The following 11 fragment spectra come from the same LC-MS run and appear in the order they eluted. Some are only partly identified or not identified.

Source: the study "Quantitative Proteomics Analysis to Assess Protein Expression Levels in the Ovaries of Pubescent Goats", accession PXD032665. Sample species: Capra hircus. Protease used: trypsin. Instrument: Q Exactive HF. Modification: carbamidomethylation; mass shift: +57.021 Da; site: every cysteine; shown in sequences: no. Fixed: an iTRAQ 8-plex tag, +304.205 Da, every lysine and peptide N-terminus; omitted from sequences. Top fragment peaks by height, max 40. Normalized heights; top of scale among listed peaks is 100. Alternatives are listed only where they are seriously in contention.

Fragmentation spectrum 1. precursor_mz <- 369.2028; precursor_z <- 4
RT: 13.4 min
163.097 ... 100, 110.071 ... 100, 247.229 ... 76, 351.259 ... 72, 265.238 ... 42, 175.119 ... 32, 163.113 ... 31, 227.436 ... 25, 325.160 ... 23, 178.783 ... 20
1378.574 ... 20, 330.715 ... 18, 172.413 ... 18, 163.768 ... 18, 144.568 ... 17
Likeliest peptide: unknown

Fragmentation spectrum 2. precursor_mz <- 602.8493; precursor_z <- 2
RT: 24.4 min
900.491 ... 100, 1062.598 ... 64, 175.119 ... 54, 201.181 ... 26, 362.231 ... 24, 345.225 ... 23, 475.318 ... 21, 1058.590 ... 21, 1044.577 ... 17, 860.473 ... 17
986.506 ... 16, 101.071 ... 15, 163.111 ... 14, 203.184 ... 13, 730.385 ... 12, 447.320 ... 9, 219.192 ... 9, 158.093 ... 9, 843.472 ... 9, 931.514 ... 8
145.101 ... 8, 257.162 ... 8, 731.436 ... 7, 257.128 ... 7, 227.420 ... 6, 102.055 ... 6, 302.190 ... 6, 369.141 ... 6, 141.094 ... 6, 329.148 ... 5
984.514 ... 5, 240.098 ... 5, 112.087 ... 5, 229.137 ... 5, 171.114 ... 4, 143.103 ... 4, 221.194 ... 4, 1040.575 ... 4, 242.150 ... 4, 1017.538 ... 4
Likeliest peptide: GLQQEAVR [0.85]
Precursor error: -3.1 ppm
Fragment annotation: 101.071 = imm(Q), 102.055 = imm(E), 112.087 = imm(R-NH3), 158.093 = y1-NH3, 175.119 = y1, 257.162 = y2-NH3, 329.148 = int. QEA, 345.225 = y3, 362.231 = b1, 447.320 = a2, 475.318 = b2, 730.385 = y6, 731.436 = b4, 843.472 = y7, 860.473 = b5, 931.514 = b6

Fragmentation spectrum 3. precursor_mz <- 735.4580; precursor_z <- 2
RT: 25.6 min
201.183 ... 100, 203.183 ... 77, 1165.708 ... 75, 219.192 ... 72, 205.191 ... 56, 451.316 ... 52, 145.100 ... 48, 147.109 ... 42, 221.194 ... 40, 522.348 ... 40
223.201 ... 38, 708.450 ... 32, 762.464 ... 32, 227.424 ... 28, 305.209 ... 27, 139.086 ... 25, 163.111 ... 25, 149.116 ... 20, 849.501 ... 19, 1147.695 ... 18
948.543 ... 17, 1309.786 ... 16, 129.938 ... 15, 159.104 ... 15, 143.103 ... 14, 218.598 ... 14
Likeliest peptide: unidentified

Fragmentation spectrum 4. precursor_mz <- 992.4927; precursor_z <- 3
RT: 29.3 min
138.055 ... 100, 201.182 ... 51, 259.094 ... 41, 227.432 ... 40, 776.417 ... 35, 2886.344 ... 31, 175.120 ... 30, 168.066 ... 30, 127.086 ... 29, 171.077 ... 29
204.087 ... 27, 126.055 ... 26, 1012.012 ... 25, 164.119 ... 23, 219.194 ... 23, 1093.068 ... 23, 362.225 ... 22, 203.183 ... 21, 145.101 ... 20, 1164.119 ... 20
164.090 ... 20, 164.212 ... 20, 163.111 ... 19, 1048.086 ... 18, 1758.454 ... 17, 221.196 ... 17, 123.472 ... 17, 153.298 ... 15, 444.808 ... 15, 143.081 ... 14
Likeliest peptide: unassigned

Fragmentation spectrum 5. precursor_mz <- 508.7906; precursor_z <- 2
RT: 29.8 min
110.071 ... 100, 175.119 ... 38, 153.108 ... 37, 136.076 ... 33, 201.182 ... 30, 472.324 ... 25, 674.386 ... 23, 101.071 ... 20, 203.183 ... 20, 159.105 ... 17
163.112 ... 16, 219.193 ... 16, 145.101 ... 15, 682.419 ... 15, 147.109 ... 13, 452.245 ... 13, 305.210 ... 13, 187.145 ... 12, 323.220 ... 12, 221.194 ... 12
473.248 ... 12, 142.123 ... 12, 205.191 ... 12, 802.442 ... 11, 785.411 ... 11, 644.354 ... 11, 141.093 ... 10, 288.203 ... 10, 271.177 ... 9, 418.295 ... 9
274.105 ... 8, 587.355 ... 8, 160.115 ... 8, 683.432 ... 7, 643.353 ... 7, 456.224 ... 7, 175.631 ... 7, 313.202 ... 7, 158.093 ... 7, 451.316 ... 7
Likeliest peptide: not identified

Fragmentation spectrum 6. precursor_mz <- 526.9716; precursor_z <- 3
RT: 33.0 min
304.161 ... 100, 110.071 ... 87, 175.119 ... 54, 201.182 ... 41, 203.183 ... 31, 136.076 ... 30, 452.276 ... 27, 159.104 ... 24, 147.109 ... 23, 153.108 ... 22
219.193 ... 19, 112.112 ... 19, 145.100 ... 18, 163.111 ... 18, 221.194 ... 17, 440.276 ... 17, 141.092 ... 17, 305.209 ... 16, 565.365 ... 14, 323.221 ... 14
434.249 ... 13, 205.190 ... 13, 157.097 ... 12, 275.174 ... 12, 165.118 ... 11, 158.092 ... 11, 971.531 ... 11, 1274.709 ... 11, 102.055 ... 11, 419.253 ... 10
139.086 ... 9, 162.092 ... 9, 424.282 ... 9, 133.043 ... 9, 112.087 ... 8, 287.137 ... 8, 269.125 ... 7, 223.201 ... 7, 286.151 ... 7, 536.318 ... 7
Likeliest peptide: FLYKDER [0.75]
Fragment annotation: 102.055 = imm(E), 112.087 = imm(R-NH3), 136.076 = imm(Y), 158.092 = y1-NH3, 175.119 = y1, 286.151 = y2-H2O, 287.137 = y2-NH3, 304.161 = y2, 424.282 = a1, 452.276 = b1, 565.365 = b2

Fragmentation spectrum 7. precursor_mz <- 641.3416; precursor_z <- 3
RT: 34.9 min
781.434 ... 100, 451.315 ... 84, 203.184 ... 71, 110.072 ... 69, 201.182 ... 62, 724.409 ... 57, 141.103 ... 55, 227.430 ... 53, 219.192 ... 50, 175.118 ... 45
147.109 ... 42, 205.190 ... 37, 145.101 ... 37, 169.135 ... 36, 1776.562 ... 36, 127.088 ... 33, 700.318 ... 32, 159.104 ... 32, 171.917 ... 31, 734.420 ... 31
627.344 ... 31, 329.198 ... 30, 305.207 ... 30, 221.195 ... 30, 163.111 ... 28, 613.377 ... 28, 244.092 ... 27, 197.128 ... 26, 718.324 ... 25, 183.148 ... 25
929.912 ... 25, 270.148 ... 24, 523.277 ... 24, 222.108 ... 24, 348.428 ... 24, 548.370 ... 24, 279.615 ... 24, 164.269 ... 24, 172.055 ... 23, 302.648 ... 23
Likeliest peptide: unidentified

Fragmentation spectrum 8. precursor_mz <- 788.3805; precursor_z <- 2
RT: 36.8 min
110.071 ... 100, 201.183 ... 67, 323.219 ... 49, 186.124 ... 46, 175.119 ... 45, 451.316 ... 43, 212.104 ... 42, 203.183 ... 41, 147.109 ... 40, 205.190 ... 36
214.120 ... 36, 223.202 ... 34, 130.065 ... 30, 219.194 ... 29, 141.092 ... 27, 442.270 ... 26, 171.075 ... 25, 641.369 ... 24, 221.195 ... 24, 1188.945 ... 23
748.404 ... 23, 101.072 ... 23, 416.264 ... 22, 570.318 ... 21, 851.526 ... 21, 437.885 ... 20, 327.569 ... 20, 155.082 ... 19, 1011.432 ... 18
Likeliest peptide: unknown

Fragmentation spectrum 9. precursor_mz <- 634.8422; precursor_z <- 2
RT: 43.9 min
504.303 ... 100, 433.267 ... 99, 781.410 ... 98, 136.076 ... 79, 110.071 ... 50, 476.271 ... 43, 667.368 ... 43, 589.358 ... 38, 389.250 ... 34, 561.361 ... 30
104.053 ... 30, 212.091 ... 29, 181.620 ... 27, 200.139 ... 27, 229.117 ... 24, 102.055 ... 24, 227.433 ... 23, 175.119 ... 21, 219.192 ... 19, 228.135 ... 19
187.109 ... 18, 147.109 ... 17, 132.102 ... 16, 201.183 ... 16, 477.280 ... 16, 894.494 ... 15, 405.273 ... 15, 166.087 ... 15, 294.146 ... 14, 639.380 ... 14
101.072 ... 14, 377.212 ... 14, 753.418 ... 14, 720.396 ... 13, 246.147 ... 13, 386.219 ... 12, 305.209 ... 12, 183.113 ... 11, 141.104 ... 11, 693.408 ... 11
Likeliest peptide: QAYNLENL [0.90]
Precursor error: -1.3 ppm
Fragment annotation: 101.072 = imm(Q), 102.055 = imm(E), 132.102 = y1, 136.076 = imm(Y), 228.135 = y2-H2O, 229.117 = y2-NH3, 246.147 = y2, 305.209 = tag ion, 405.273 = a1, 433.267 = b1, 504.303 = b2, 639.380 = a3, 667.368 = b3, 753.418 = a4, 781.410 = b4, 894.494 = b5

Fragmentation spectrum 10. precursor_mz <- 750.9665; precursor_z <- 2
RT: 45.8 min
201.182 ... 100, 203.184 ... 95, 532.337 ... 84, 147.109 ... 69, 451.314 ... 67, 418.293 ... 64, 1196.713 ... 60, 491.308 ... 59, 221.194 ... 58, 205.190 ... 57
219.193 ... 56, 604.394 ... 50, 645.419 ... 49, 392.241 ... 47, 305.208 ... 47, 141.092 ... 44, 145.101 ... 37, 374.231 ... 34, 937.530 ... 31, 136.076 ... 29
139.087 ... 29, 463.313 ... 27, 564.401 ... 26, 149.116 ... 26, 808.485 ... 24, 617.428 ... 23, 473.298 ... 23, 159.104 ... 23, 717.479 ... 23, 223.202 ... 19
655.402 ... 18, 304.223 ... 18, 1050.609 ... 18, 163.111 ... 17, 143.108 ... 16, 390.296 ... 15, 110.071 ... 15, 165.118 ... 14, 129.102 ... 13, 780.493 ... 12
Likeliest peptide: SVILEGFK [0.85]
Precursor error: +0.8 ppm
Fragment annotation: 305.208 = tag ion, 392.241 = b1, 451.314 = y1, 463.313 = a2, 473.298 = b2-H2O, 491.308 = b2, 604.394 = b3, 655.402 = y3, 717.479 = b4, 1050.609 = b7

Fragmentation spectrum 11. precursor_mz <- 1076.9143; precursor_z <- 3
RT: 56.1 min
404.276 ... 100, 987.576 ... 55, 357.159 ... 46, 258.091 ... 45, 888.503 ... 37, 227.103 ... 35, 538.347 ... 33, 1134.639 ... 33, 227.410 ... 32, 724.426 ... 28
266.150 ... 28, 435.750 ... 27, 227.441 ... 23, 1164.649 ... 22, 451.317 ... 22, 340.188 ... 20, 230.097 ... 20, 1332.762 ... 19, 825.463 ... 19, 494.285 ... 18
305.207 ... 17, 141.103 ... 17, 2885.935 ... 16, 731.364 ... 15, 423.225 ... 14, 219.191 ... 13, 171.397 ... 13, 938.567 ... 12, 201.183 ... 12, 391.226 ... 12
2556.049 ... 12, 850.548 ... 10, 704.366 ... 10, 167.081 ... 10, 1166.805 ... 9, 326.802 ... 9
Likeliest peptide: VPAGSTAVFPCVVSGYPAPEITWSK [0.90]
Precursor error: +1.9 ppm
Fragment annotation: 227.103 = int. PE, 230.097 = int. PC-CO, 258.091 = int. PC, 266.150 = int. PAP, 357.159 = int. PCV, 404.276 = b1, 451.317 = y1, 538.347 = y2, 724.426 = y3, 825.463 = y4, 888.503 = b7, 938.567 = y5, 987.576 = b8, 1134.639 = b9, 1164.649 = y7